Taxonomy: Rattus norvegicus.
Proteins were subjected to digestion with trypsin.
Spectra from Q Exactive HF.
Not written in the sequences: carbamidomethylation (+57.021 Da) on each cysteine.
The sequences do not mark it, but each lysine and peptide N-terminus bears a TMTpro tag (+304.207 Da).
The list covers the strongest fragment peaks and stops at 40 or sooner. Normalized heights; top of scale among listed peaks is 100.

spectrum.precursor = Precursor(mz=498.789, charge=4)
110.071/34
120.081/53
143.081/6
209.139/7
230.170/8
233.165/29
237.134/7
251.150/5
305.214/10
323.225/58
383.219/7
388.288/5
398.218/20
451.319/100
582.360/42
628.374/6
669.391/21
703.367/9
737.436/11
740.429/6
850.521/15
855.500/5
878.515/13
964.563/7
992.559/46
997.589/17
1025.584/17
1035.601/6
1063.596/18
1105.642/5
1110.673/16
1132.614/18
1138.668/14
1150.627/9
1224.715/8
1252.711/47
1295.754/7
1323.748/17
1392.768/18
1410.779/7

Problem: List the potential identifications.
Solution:
- FIHVSHLNASMK | very strong

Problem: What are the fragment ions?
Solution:
110.071,imm H
120.081,imm F
209.139,HV-CO internal
237.134,HV internal
251.150,IH internal
305.214,cleaved tag
451.319,y(1)
582.360,y(2)
669.391,y(3)
740.429,y(4)
997.589,a(6)
1025.584,b(6)
1110.673,a(7)
1138.668,b(7)
1224.715,a(8)
1252.711,b(8)
1295.754,a(9)
1323.748,b(9)
1392.768,b(10)-H2O
1410.779,b(10)

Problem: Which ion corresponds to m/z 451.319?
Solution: What appears at m/z 451.319 is y(1), namely the last residue (K), charge 1+.

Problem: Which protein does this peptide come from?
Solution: NADH dehydrogenase [ubiquinone] 1 alpha subcomplex subunit 9, mitochondrial (Ndufa9, Q5BK63), residues 164 to 175.